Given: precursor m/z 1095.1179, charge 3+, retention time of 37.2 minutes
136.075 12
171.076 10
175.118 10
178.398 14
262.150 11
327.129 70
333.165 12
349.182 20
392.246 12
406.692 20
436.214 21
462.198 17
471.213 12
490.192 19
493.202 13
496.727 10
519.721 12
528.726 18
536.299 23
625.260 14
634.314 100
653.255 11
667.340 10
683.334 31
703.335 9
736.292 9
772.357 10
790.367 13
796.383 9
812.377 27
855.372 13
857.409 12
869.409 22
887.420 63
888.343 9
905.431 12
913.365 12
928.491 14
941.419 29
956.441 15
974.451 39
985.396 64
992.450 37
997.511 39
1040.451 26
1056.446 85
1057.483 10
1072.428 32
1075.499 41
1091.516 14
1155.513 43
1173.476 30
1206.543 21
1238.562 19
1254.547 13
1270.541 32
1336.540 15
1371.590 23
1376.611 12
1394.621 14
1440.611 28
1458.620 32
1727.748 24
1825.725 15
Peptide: (tmtpro)-SGSM(ox)EEDVDTSPGGDYYTSPSS(ph)PTSSSR
Assignment confidence: secure
Chemical formula: C124[13C]7H201N32[15N]2O60PS
Calculated monoisotopic mass: 3282.3356 Da
Intensity explained: 76%
Cleavages seen: 20 of 27
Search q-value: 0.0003
From protein: Nuclear factor 1 C-type (NFIC, P08651)
Organism: Homo sapiens
Residues the ladder does not order: G2-S3, P12-Y16, S21-S22, P23-T24
Peak assignments: 136.075 Y immonium; 175.118 y(1); 262.150 y(2); 327.129 internal PGGD; 349.182 y(3); 392.246 b(1); 436.214 y(4); 490.192 internal PGGDY; 493.202 y(9)++; 536.299 b(3); 634.314 y(6); 653.255 internal PGGDYY; 683.334 b(4); 703.335 y(7)-H3PO4; 790.367 y(8)-H3PO4; 812.377 b(5); 887.420 y(9)-H3PO4; 888.343 y(8); 913.365 y(17)++; 941.419 b(6); 974.451 y(10)-H3PO4; 985.396 y(9); 992.450 b(7)-CH4SO; 1056.446 b(7); 1072.428 y(10); 1075.499 y(11)-H3PO4; 1091.516 b(8)-CH4SO; 1155.513 b(8); 1173.476 y(11); 1206.543 b(9)-CH4SO; 1238.562 y(12)-H3PO4; 1270.541 b(9); 1336.540 y(12); 1371.590 b(10); 1394.621 b(11)-CH4SO; 1440.611 b(11)-H2O; 1458.620 b(11); 1727.748 y(17)-H3PO4; 1825.725 y(17)

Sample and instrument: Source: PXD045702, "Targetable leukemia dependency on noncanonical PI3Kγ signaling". The sample comes from Homo sapiens. Proteins were subjected to digestion with trypsin. The fragmentation method was HCD, and the measurements were made on Orbitrap Fusion Lumos.